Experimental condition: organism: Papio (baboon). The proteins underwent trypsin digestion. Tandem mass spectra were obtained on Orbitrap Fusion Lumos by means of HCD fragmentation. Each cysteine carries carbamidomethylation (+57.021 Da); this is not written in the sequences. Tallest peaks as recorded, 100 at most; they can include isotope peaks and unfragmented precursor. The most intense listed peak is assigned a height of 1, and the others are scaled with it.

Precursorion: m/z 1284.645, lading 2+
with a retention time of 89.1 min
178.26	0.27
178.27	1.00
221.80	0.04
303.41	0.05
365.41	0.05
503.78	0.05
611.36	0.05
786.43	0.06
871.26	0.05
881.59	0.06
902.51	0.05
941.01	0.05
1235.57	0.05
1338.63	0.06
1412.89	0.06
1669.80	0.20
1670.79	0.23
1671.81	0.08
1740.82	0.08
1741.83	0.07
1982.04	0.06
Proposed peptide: ISFPAIQAAPSFSNSFPQIFQDR [60%]
Precursor neutral mass: 2567.275 Da
Fragment annotation:
611.36 → b6-H2O
1338.63 → y11
1669.80 → y14
1670.79 → y14 M+1
1671.81 → y14 M+2
1740.82 → y15
1741.83 → y15 M+1